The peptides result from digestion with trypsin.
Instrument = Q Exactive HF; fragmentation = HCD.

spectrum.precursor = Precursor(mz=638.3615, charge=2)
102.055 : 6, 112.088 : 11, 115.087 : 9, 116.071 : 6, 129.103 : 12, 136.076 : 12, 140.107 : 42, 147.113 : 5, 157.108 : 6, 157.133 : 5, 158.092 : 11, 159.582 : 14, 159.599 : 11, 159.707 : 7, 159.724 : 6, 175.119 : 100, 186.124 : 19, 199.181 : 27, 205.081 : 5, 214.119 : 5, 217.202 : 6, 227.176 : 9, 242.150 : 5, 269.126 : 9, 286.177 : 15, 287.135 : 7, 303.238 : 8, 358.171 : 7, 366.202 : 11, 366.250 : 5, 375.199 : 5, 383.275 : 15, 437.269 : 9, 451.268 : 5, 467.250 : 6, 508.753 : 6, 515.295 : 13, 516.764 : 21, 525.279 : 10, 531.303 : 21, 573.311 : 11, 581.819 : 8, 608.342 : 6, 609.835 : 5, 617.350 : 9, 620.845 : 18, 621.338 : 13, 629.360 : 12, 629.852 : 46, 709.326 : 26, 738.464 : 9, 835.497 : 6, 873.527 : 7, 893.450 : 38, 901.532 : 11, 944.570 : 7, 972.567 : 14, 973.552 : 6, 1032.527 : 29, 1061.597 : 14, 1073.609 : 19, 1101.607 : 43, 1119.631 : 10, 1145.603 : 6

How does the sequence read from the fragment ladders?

Charge 2+ and m/z 638.3615 put the neutral mass of the precursor at 1274.708 Da.

y ions, from the C-terminus, starting at water plus a proton (19.018):
y1 175.119: +156.101 = R
y3 375.199: +200.080 = a gap that could be A + E, or C + P
y 709.326: +334.127 = unidentified residues
y 893.450: +184.124 = a gap that could be A + L/I
Between the last y ion and the whole peptide (MH+): 382.27 = unidentified residues

b series (read from the N-terminus; start 1.007, a proton):
b2 227.176: +226.169 = maybe L/I + L/I
b3 383.275: +156.099 = R
b 738.464: +355.189 = unidentified residues
b 901.532: +163.068 = Y
b 972.567: +71.035 = A
b 1101.607: +129.040 = E
Spacing between the final b ion and MH+ minus water: 156.10 = R

Across the two ladders, b 738.464 to the complement of y 709.326: 171.07 = a gap that could be G + N

What the steps support is {226.169}R{184.124}{171.07}YAER; they leave the rest open.

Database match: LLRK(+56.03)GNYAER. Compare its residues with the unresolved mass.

226.169: LL, 226.168 by calculation
184.124: K(+56.03), 184.121 by calculation
171.07: GN, 171.064 by calculation
The peptide's calculated mass is 1274.710 Da.

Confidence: 90%
Fragment assignments: 175.119 [y1] | 629.852 [precursor-NH3^2] | 1101.607 [b9] | 893.450 [y7] | 1032.527 [y8-NH3] | 199.181 [a2] | 709.326 [y6] | 516.764 [y8-NH3^2] | 1073.609 [a9] | 383.275 [b3] | 972.567 [b8] | 629.360 [precursor-H2O^2] | 136.076 [Imm-Y] | 901.532 [b7] | 573.311 [y9-NH3^2] | 158.092 [y1-NH3] | 112.088 [Imm-R-NH3] | 525.279 [y8^2] | 227.176 [b2] | 738.464 [b6] | 581.819 [y9^2] | 358.171 [y3-NH3] | 944.570 [a8] | 287.135 [y2-NH3] | 873.527 [a7] | 1145.603 [y9-NH3] | 102.055 [Imm-E] | 157.108 [y1-H2O] | 375.199 [y3] | 242.150 [int K(+56.03)G] | 451.268 [b7^2] | 366.250 [b3-NH3]